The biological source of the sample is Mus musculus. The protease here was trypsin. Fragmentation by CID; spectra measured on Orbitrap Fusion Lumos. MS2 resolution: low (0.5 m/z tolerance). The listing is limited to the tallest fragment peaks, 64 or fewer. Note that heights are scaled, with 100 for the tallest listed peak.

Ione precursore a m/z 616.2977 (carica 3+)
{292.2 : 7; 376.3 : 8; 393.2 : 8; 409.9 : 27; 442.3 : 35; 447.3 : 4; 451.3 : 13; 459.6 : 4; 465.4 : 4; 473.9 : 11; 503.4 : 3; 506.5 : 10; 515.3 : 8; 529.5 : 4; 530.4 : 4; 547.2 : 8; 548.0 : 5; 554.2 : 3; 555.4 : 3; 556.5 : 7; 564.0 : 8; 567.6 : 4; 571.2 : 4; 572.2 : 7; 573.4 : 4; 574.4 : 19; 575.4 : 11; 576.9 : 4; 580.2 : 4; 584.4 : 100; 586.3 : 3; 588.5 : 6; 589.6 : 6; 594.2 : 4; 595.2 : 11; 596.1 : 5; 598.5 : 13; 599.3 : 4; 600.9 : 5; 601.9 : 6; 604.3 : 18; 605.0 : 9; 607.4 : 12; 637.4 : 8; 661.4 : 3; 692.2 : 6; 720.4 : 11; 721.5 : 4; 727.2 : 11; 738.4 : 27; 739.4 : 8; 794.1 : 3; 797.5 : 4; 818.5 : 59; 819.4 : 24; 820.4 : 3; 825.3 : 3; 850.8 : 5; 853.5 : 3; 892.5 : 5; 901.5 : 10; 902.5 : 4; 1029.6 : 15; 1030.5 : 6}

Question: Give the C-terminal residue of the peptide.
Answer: Arginine, i.e. R.

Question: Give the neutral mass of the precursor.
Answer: Result 1845.871 Da; calc: (m/z − 1.00728) × 3.

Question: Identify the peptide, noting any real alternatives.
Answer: [TMT6plex]-DYETYQPFPNSTR, 99%

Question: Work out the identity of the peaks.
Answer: 409.9 -> y7(2+), 451.3 -> b5(2+), 473.9 -> y8(2+), 506.5 -> b6-H2O(2+), 515.3 -> b6(2+), 574.4 -> y5, 637.4 -> b3, 720.4 -> b4-H2O, 738.4 -> b4, 739.4 -> b4 M+1, 818.5 -> y7, 819.4 -> y7 M+1, 901.5 -> b5, 902.5 -> b5 M+1, 1029.6 -> b6, 1030.5 -> b6 M+1

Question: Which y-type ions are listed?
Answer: y5, y7 and y8.

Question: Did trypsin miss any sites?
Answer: It has none.